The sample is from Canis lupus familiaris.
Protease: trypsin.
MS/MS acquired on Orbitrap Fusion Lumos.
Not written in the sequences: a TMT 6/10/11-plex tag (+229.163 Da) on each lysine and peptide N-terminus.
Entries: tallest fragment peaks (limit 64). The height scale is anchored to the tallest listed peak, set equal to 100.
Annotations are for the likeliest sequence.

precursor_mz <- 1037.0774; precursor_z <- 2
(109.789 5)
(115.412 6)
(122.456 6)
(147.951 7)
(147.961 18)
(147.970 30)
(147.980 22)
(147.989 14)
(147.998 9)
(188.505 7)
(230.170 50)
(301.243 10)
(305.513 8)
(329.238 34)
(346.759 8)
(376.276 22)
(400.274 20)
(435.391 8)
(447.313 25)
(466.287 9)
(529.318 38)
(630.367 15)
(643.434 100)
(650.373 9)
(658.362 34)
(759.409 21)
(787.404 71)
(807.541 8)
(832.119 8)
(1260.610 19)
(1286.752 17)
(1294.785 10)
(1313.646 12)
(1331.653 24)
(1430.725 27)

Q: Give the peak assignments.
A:
ion	m/z
y1	376.276
y2	447.313
y4	643.434
y11	1286.752
b1	329.238
b2	400.274
b3	529.318
b4	658.362
b5	787.404
b10	1260.610
b11	1331.653
b12	1430.725
b11-H2O	1313.646
a1	301.243
a4	630.367
a5	759.409
intact tag	230.170

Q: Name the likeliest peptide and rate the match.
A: VAEEEPSTSTAVPVAK (99%)

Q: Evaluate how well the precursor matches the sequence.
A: That is an error of -0.2 ppm, since the calculated m/z is 1037.0776.

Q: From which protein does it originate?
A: RING-type E3 ubiquitin-protein ligase PPIL2 (PPIL2, A0A8C0TKB6), residues 495 to 510 (not unique: other genes encoding it, 1).

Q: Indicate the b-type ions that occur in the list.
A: b1, b2, b3, b4, b5, b10, b11 and b12.

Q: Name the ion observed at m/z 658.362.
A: The annotation at m/z 658.362 is b4, which stands for the first 4 residues (VAEE), charge 1+.